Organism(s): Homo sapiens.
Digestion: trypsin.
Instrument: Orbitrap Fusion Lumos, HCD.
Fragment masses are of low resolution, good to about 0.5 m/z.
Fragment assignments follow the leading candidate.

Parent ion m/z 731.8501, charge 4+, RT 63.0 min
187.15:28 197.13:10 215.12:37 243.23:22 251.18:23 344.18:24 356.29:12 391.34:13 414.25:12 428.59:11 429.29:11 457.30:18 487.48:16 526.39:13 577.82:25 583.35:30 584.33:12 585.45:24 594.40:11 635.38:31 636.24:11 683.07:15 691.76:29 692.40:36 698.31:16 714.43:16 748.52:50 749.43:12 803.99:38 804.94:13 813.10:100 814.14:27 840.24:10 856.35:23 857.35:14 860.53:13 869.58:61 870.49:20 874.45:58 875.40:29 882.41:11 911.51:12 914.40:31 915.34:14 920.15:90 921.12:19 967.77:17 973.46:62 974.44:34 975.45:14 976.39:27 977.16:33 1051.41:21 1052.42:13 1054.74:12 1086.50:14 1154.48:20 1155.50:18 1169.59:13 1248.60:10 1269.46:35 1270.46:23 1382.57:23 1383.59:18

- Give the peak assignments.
  - y5, 583.35
- y6, 698.31
- y8, 914.40
- y9, 1051.41
- y9 2+, 526.39
- y10, 1154.48
- y10 2+, 577.82
- y11, 1269.46
- y11 2+, 635.38
- y12, 1382.57
- y12 2+, 691.76
- y13 2+, 748.52
- y14 2+, 813.10
- y15 2+, 869.58
- y16 2+, 920.15
- y17 2+, 976.39
- y19 2+, 1054.74
- b2, 251.18
- b3, 414.25
- b8, 874.45
- b9, 973.46
- b9 2+, 487.48
- b10, 1086.50
- b11 2+, 594.40
- y15-H2O 2+, 860.53
- b8-H2O, 856.35
- b11-H2O, 1169.59
- y14-H2O 2+ or y22 3+, 803.99
- y5 isotope, 584.33
- b8 isotope, 875.40
- y8 isotope, 915.34
- b9 isotope, 974.44
- y9 isotope, 1052.42
- y10 isotope, 1155.50
- y11 isotope, 1270.46
- y12 isotope, 1383.59

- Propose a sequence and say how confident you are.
  IHYTNTSGVLTLEILDCHTDDSGTYR
Confidence: 99%

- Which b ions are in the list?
  b2, b3, b8, b9, b10 and b11.